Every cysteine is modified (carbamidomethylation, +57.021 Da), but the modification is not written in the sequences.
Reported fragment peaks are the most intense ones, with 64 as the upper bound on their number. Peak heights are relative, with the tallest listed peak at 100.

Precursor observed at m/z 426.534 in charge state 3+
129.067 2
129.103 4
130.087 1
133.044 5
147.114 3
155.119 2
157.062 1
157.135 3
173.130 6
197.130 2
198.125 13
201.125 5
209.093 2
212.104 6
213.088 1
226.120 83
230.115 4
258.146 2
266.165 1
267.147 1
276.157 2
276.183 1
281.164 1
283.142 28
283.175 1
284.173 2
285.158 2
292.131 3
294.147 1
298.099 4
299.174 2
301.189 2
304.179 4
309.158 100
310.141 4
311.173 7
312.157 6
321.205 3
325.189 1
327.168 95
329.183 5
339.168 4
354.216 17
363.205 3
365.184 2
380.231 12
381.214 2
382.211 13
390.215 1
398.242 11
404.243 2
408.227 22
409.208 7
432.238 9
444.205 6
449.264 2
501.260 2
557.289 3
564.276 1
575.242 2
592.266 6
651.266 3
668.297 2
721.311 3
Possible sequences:
#1 RFQCEICHK - fairly high, 90%
Molecular formula: C53H84N18O15S2 | Calculated mass: 1276.5805 Da | Bonds covered: 7 of 8 | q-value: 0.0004 | Source protein: Gastrula zinc finger protein xFG20-1-like isoform X2 (LOC113505463, A0A7E5WUL1) | Location: 505-513 | Measured neutral mass: 1276.580 Da
Labelled peaks: 432.238 b3 | 444.205 y3 | 592.266 b4 | 133.044 imm(C(cam)) | 129.103 y1-H2O | 304.179 b2 | 557.289 y4 | 147.114 y1 | 721.311 b5 | 284.173 y2 | 575.242 b4-NH3 | 404.243 a3 | 276.183 a2 | 130.087 y1-NH3 | 266.165 y2-H2O | 564.276 a4 | 267.147 y2-NH3

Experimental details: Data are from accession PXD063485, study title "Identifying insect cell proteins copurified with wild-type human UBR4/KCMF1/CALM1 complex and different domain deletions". The biological material was derived from Trichoplusia ni. Conditions of this sample: strain: High Five cells; material: purified recombinant human UBR4/KCMF1/CALM1 complex with copurified insect proteins; extract: HisTrap affinity and size-exclusion purification. The digest was prepared with trypsin. Fragmentation was carried out by HCD, with Orbitrap Exploris 480 as the instrument.